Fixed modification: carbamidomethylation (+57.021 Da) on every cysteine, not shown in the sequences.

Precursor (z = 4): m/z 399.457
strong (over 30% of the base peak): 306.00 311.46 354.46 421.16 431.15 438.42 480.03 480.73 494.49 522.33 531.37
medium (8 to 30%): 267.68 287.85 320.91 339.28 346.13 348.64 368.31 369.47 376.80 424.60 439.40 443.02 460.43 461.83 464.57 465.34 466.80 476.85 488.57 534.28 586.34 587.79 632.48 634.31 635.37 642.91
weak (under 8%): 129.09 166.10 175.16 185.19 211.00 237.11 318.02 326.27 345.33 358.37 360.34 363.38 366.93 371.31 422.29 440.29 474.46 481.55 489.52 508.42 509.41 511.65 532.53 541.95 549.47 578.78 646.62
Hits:
1. LHDRNQPVTLDMR: confident, 99%
Modified residues: none
Chemical formula: C66H111N23O21S
Intensity explained: 40%
Interpreted peaks: 175.16 is y1; 267.68 is y4^2+; 306.00 is y2; 421.16 is y3; 431.15 is b7^2+; 480.73 is b8^2+ or y8^2+; 522.33 is b4; 531.37 is b9^2+; 534.28 is y4; 587.79 is b10^2+; 635.37 is y5

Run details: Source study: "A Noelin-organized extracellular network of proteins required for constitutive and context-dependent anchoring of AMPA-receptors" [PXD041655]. Organisms in this study: Mus musculus and Rattus norvegicus. The sample: method: Orbitrap Elite, nanoLC-MS/MS, CID top-10, positive; genotype: wild type; treatment: affinity purification with anti-GluA1-4 antibody mix. Digestion was done with trypsin. The method of fragmentation was CID. MS2 resolution: low (0.5 m/z tolerance).